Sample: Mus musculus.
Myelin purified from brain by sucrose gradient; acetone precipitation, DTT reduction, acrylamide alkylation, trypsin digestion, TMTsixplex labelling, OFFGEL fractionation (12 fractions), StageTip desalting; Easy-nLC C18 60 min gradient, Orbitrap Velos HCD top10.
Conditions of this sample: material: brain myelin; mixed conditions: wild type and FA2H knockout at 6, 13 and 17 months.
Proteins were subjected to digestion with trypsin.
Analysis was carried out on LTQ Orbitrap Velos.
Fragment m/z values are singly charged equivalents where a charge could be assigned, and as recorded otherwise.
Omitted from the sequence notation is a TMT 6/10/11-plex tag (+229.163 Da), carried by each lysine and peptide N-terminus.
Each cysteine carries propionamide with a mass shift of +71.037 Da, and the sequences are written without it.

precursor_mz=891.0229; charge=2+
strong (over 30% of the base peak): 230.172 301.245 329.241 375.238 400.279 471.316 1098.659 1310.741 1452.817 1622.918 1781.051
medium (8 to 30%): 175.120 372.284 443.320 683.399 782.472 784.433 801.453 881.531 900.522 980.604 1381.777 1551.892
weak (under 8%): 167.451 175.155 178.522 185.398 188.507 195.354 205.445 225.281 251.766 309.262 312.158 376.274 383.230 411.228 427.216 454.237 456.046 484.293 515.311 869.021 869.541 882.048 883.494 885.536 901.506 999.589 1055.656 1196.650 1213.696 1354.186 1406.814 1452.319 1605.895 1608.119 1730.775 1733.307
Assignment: VAAPDVVVPTLDTVR (high)
PTMs: only the fixed ones
Theoretical neutral mass: 1780.0297 Da
Intensity explained: 83%
Backbone bonds with an ion: 10 of 14
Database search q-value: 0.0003
Protein: Cytoplasmic dynein 1 heavy chain 1 (Dync1h1, Q9JHU4)
Observed mass: 1780.031 Da
Order taken from the database: P9-D12, T13-V14
Peak assignments: 175.120 = y1 | 375.238 = y3 | 801.453 = y7 | 900.522 = y8 | 999.589 = y9 | 1098.659 = y10 | 1213.696 = y11 | 1310.741 = y12 | 1381.777 = y13 | 1452.817 = y14 | 329.241 = b1 | 400.279 = b2 | 471.316 = b3 | 683.399 = b5 | 782.472 = b6 | 881.531 = b7 | 980.604 = b8 | 1406.814 = b12 | 784.433 = y7-NH3 | 883.494 = y8-NH3 | 1196.650 = y11-NH3 | 301.245 = a1 | 372.284 = a2 | 443.320 = a3 | 1781.051 = parent | 312.158 = int. PDV | 411.228 = int. PDVV | 230.172 = cleaved tag